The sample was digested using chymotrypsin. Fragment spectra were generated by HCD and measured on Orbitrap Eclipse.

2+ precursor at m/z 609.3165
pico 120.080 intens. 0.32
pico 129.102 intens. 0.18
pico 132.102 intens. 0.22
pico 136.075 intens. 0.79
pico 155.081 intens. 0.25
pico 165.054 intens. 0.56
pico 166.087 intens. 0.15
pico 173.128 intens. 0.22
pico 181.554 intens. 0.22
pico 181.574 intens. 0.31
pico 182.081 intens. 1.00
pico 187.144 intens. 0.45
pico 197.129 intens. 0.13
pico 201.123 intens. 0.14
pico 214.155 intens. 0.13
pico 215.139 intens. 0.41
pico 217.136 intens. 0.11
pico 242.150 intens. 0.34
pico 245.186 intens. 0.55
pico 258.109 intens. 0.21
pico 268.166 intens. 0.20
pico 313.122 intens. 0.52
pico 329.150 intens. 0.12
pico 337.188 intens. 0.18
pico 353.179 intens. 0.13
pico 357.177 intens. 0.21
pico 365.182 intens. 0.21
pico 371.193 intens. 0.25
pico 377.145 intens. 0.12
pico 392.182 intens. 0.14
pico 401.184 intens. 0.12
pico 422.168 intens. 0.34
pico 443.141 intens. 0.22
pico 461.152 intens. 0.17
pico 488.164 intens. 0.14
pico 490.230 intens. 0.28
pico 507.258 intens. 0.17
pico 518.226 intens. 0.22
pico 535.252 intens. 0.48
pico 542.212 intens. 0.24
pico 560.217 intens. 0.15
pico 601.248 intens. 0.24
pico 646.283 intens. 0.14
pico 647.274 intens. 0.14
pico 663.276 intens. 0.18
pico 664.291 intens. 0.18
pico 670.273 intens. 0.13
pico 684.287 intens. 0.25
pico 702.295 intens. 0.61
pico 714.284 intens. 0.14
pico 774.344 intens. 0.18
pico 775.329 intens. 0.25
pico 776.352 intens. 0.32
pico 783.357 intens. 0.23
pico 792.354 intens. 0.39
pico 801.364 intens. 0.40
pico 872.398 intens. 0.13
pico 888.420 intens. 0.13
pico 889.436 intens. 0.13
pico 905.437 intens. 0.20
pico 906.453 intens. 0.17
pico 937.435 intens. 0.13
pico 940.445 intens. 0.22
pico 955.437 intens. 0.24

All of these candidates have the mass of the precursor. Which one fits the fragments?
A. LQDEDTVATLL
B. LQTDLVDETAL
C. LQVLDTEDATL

A
For the b and y ions, the match counts are 8 for A, 2 for B and 2 for C.

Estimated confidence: almost certain
Peak annotations: 132.102 [y1]; 214.155 [a2]; 242.150 [b2]; 245.186 [y2]; 357.177 [b3]; 461.152 [int(DEDT)]; 488.164 [int(QDED)]; 601.248 [b5]; 684.287 [b6-H2O]; 702.295 [b6]; 783.357 [b7-H2O]; 801.364 [b7]; 872.398 [b8]; 955.437 [b9-H2O]